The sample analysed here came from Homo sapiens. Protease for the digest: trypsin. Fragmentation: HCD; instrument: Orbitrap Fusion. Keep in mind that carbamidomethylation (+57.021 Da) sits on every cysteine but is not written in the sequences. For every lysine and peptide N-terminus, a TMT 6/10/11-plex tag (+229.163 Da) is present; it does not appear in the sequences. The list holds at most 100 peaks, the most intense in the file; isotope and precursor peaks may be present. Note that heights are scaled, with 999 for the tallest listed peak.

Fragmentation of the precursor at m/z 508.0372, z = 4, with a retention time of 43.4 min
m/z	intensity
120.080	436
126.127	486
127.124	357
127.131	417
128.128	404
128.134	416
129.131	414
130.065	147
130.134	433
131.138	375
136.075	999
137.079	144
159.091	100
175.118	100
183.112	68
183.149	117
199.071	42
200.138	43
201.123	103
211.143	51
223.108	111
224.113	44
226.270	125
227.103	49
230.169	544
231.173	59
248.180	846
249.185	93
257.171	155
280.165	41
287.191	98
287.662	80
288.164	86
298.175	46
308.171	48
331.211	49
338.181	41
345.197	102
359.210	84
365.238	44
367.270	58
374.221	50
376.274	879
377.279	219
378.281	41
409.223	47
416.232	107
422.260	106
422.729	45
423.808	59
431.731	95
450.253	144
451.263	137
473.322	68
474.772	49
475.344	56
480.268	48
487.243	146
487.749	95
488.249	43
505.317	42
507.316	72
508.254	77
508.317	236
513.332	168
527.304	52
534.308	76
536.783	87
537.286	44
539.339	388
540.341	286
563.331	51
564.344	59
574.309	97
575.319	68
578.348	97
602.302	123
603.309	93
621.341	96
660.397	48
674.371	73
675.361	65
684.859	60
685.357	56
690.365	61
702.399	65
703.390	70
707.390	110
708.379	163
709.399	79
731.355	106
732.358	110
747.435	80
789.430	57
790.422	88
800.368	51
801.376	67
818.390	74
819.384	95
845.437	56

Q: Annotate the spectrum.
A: 376.274 y1 +K; 513.332 y2 +H; 257.171 y2++; 660.397 y3 +F; 747.435 y4 +S; 374.221 y4++; 345.197 b1 +D; 621.341 b3 +YL; 708.379 b4 +S; 845.437 b5 +H; 487.243 b6++ +Q; 536.783 b7++ +V; 690.365 b4-H2O; 480.268 a2; 280.165 int. PIS-H2O; 298.175 int. PIS; 338.181 int. LSH; 120.080 imm. F; 136.075 imm. Y; 230.169 intact tag; 126.127 reporter ion; 127.124 reporter ion; 127.131 reporter ion; 128.128 reporter ion; 128.134 reporter ion; 129.131 reporter ion; 130.134 reporter ion; 131.138 reporter ion; 137.079 imm. Y 13C; 231.173 intact tag 13C; 377.279 y1 13C; 378.281 y1 13C2; 487.749 b6++ 13C; 488.249 b6++ 13C2; 537.286 b7++ 13C

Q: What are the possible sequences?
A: DYLSHQVPISFHK (99%)